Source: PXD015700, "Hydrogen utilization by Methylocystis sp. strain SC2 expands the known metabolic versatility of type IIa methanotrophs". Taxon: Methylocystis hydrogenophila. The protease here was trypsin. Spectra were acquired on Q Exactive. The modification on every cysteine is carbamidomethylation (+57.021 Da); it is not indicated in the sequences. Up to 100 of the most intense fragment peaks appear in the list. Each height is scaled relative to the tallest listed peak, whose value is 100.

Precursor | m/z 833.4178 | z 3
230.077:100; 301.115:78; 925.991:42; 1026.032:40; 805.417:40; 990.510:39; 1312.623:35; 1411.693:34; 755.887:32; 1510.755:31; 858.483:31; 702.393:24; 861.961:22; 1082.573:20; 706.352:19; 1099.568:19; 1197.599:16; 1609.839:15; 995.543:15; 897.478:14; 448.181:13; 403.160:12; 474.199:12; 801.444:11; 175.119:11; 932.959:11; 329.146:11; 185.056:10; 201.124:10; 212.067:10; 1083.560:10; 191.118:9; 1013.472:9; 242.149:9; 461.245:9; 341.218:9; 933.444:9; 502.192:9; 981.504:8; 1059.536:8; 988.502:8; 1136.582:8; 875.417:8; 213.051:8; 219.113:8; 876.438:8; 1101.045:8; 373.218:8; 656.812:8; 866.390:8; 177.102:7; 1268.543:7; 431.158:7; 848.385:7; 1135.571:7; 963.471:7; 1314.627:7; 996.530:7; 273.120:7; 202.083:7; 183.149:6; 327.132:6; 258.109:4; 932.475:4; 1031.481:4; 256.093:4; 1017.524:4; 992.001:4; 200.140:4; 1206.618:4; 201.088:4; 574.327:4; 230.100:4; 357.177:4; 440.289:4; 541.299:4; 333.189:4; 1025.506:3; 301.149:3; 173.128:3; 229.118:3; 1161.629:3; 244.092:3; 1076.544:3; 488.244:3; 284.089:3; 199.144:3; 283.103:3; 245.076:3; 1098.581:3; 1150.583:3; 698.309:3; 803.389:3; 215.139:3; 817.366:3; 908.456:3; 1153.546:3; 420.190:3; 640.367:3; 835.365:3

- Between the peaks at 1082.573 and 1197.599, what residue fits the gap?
  Observed 115.026, residue mass 115.027, matched to aspartate (D).

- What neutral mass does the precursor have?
  Computed: 2497.232 Da. Method: (m/z − 1.00728) × 3.

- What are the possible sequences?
  DNAFAEGAIVVVDDSHGVGALGATGR (good, 90%)

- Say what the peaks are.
  175.119 [y_1], 333.189 [y_3], 461.245 [y_5], 574.327 [y_6], 702.393 [y_8], 858.483 [y_10], 995.543 [y_11], 1082.573 [y_12], 1197.599 [y_13], 1312.623 [y_14], 656.812 [y_14^2], 1411.693 [y_15], 706.352 [y_15^2], 1510.755 [y_16], 755.887 [y_16^2], 1609.839 [y_17], 805.417 [y_17^2], 861.961 [y_18^2], 897.478 [y_19^2], 925.991 [y_20^2], 990.510 [y_21^2], 1026.032 [y_22^2], 1099.568 [y_23^2], 230.077 [b_2], 301.115 [b_3], 448.181 [b_4], 981.504 [y_21-H2O^2], 1017.524 [y_22-NH3^2], 212.067 [b_2-H2O], 213.051 [b_2-NH3], 283.103 [b_3-H2O], 284.089 [b_3-NH3], 431.158 [b_4-NH3], 502.192 [b_5-NH3], 1153.546 [b_25-H2O^2], 202.083 [a_2], 273.120 [a_3], 420.190 [a_4], 191.118 [int(AF-CO)], 199.144 [int(VV)], 201.088 [int(AE)], 219.113 [int(AF)], 242.149 [int(GAI)], 258.109 [int(AEG)], 329.146 [int(AEGA)], 341.218 [int(GAIV)]

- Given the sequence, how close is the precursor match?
  Expected m/z 833.4139; deviation +4.7 ppm.

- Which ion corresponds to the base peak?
  m/z: 230.077 | Ion: b_2 | Description: the first 2 residues (DN), charge 1+